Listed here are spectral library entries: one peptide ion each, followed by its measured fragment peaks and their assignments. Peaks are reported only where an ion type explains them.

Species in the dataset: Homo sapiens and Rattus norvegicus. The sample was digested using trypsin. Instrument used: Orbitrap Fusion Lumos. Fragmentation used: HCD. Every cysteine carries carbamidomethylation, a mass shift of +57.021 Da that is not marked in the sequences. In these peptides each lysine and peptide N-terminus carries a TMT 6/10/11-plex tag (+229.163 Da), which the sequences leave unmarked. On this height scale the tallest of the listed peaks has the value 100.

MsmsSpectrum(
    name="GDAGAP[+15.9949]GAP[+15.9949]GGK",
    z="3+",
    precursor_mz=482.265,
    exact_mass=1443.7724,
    msms=[(143.082,35,"internal P[+15.9949]G-CO"),(171.078,56,"internal P[+15.9949]G"),(230.172,81,"intact tag"),(242.115,13,"internal GAP[+15.9949]"),(302.189,62,"y_4++"),(374.226,8,"a_2"),(376.278,31,"y_1"),(402.221,25,"b_2"),(433.300,45,"y_2"),(473.259,14,"b_3"),(490.322,93,"y_3"),(502.285,7,"a_4"),(530.281,73,"b_4"),(573.324,52,"a_5"),(601.319,100,"b_5"),(603.370,90,"y_4"),(714.365,11,"b_6"),(743.395,12,"a_7"),(771.388,50,"b_7"),(814.432,17,"a_8"),(842.424,6,"b_8")]
)
Posterior probability: 0.90